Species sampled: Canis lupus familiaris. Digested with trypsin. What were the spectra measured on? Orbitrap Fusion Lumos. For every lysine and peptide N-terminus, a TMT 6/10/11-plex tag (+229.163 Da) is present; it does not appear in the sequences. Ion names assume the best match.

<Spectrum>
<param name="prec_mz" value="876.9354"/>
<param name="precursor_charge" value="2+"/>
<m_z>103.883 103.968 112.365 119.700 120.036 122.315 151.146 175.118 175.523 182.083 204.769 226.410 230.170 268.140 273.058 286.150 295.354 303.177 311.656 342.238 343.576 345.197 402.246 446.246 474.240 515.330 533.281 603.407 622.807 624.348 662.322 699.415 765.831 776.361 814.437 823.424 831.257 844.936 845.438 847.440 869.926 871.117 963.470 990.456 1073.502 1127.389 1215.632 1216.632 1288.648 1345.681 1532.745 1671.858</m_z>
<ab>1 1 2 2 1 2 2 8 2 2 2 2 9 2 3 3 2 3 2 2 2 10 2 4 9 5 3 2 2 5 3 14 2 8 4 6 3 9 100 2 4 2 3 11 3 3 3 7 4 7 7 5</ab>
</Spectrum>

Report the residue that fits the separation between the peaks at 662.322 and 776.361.
The interval measures 114.039 and matches asparagine (N), residue mass 114.043.

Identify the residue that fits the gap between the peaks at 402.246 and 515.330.
The residue mass of leucine or isoleucine (L/I) is 113.084, which matches the gap of 113.084.

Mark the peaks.
- y1, 175.12
- y2, 303.18
- y3, 402.25
- y4, 515.33
- b1, 345.20
- b2, 474.24
- b4, 662.32
- b5, 776.36
- b7, 990.46
- y2-NH3, 286.15
- y6-CH4SO, 699.42
- y7-CH4SO, 814.44
- y11-CH4SO, 1215.63
- a2, 446.25
- a3, 533.28
- p-CH4SO 2+, 844.94
- whole tag, 230.17

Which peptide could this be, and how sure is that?
DESTNVDM[Oxidation]TLVQR
Est. probability: 0.99

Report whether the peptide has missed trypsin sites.
None present.

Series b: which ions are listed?
b1, b2, b4, b5 and b7.

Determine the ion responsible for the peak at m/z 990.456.
The signal at m/z 990.456 is annotated b7: the first 7 residues (DESTNVD), charge 1+.

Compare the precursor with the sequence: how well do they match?
The calculated m/z equals 876.9354; accordingly, the error equals 0.0 ppm.